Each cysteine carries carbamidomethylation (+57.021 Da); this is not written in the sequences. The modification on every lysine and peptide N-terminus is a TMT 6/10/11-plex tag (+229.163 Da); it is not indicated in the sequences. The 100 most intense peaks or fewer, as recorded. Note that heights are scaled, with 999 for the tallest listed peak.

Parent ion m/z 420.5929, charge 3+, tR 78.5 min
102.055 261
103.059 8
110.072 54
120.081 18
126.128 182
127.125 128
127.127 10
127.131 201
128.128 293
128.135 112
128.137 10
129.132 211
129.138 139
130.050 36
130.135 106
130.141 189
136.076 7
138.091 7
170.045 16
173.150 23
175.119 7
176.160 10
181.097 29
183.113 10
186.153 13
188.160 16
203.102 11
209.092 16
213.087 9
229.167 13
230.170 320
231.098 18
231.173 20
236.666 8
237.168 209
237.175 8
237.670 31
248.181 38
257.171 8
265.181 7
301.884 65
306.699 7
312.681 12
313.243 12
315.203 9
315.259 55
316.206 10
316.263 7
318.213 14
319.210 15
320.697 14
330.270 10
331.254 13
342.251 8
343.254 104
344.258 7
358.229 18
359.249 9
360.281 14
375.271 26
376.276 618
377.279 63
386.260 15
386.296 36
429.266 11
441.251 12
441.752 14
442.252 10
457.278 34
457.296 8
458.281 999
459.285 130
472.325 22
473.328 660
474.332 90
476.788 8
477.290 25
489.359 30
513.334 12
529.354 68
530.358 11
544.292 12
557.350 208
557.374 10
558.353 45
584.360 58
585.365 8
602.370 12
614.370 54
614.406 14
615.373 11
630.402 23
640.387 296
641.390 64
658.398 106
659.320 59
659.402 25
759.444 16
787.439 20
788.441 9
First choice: LDVTEPK [confident, 99%]
Modified residues: only the fixed ones | Monoisotopic mass: 1258.7538 Da | Intensity explained: 86% | Cleavages seen: 6 of 6 | Source protein: Obscurin (Obscn, A2AAJ9) | Organism: Mus musculus | Observed mass: 1258.757 Da | Order taken from the database: none
Peak assignments: 102.055 -> imm. E, 103.059 -> imm. E M+1, 126.128 -> reporter, 127.125 -> reporter, 127.127 -> reporter, 127.131 -> reporter, 128.128 -> reporter, 128.135 -> reporter, 128.137 -> reporter, 129.132 -> reporter, 129.138 -> reporter, 130.135 -> reporter, 130.141 -> reporter, 203.102 -> int. TE-CO, 213.087 -> int. TE-H2O, 230.170 -> cleaved tag, 231.098 -> int. TE, 231.173 -> cleaved tag M+1, 237.168 -> y2++, 237.670 -> y2++ M+1, 315.259 -> a1+, 316.263 -> a1+ M+1, 343.254 -> b1+, 344.258 -> b1+ M+1, 359.249 -> y1-NH3+, 376.276 -> y1+, 377.279 -> y1+ M+1, 458.281 -> b2+, 459.285 -> b2+ M+1, 473.328 -> y2+, 474.332 -> y2+ M+1, 529.354 -> a3+, 530.358 -> a3+ M+1, 557.350 -> b3+, 558.353 -> b3+ M+1, 584.360 -> y3-H2O+, 585.365 -> y3-H2O+ M+1, 602.370 -> y3+, 630.402 -> a4+, 640.387 -> b4-H2O+, 641.390 -> b4-H2O+ M+1, 658.398 -> b4+, 659.402 -> b4+ M+1, 759.444 -> a5+, 787.439 -> b5+, 788.441 -> b5+ M+1

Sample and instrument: Organism of origin: Mus musculus. Sample conditions: material: heart; mixed conditions: sexes and strains or genotypes in one TMT set; fraction: 3. Enzymatic digestion was performed using trypsin. The mass spectrometer used was Q Exactive HF, with HCD as the fragmentation method.